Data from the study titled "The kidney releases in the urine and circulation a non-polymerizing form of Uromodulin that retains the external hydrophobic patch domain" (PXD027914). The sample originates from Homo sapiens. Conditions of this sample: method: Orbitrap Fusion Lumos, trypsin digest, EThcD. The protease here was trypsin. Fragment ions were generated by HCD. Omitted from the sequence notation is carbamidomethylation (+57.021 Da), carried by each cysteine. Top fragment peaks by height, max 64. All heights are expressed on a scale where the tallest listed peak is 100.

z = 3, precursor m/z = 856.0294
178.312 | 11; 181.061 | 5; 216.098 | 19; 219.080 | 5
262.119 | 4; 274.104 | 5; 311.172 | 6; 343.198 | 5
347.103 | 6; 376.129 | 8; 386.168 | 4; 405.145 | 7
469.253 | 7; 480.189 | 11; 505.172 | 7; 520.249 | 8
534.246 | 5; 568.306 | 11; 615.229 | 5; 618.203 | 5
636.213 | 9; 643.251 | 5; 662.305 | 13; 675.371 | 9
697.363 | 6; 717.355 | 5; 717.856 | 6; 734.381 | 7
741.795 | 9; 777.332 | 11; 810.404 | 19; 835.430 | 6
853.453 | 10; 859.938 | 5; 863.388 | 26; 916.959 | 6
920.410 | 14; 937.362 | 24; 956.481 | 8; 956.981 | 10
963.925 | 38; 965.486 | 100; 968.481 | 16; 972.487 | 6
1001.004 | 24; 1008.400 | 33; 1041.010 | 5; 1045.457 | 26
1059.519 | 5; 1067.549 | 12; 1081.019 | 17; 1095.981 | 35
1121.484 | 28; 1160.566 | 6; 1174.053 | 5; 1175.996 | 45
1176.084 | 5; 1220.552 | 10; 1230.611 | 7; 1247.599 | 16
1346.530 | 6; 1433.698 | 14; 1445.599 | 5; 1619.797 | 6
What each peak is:
534.246 y(4)
662.305 y(5) +Q
777.332 y(6) +D
937.362 y(7) +C
1008.400 y(8) +A
1121.484 y(9) +L
1220.552 y(10) +V
863.388 y(15)^2
920.410 y(16)^2 +N
963.925 y(17)^2 +S
1045.457 y(18)^2 +Y
1095.981 y(19)^2 +T
1175.996 y(20)^2 +C
216.098 b(2) +SQ
376.129 b(3) +C
1346.530 b(12)
1445.599 b(13) +V
347.103 int. ACD
Plausible peptides:
1) SQCTYSNPEGTVVLACDQAQCR with a sodium ion in place of a proton (+21.982 Da); the site is not settled [90%]
Measured neutral mass: 2565.066 Da